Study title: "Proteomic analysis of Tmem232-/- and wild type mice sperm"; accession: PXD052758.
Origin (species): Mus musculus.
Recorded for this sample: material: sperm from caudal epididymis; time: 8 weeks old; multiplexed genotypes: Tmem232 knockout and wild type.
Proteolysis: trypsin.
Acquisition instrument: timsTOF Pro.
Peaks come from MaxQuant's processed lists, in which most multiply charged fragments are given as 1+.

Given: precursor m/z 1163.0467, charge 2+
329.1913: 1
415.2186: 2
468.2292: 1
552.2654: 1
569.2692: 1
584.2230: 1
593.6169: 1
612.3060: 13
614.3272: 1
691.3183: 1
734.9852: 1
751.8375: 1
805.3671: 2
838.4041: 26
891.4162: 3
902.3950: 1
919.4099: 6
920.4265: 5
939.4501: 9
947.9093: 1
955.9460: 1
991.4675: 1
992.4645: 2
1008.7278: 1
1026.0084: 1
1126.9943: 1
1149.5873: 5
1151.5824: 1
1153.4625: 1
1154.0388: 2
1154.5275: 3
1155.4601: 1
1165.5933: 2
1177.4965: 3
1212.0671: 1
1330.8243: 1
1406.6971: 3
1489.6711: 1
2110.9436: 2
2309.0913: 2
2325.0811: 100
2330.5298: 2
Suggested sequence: TLEAEFNNPC(+57.02)PLTPEPGEGPR
Reliability: firm
Modified residues: carbamidomethylation on C10; Formula: C100H153N27O35S; Intensity explained: 84%; From protein: Shootin-1 (Shtn1, Q8K2Q9); Location: 525-545; Taxon: Mus musculus; Order not fixed by the main ion series: T1-L2, P9-C10, P11-L12, P14-E15, P16-E18, G19-R21
Matched peaks: 329.1913 (y3); 415.2186 (b4); 468.2292 (internal-PC(+57.02)PL); 612.3060 (y6); 691.3183 (b6); 805.3671 (b7); 838.4041 (y8); 891.4162 (y16++); 902.3950 (b8-NH3); 919.4099 (b8); 939.4501 (y9); 955.9460 (y17++); 991.4675 (y18++); 1149.5873 (y11); 1154.0388 (parent-H2O++); 1154.5275 (parent-NH3++); 1406.6971 (y13); 2110.9436 (y19); 2325.0811 (parent)